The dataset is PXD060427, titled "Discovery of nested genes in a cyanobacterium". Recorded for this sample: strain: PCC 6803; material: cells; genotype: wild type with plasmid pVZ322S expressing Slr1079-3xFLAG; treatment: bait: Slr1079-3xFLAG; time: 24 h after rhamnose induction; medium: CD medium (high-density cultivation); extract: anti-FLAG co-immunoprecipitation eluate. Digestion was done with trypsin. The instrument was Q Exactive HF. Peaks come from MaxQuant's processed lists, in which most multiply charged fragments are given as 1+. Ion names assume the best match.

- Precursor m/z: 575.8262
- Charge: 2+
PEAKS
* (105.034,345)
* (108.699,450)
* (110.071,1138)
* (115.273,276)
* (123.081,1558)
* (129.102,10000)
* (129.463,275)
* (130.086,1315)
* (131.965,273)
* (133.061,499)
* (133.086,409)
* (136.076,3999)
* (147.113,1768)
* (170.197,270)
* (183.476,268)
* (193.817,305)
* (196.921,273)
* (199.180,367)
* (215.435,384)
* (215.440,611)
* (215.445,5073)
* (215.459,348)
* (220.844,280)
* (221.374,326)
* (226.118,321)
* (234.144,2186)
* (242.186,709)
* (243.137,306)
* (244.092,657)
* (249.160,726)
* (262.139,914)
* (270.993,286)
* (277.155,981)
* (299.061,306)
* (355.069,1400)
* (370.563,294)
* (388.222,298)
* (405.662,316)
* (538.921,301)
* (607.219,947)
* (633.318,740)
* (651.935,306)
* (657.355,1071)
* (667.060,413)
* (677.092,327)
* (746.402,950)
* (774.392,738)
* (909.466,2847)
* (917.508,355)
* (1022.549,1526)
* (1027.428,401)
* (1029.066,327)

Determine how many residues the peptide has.
Residue count: 10.

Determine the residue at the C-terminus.
Lysine, written K.

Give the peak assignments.
147.113,y1 +K
234.144,y2 +S
633.318,y6
746.402,y7 +L
909.466,y8 +Y
1022.549,y9 +L
242.186,b2 +KL
917.508,b8
129.102,y1-18
130.086,y1-17
388.222,b3-17
136.076,imm Y

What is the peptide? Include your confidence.
KLYLGNIDSK
Estimated confidence: almost certain, 99%

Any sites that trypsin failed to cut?
The peptide has 1, after K1.

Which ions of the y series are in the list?
y1, y2, y6, y7, y8 and y9.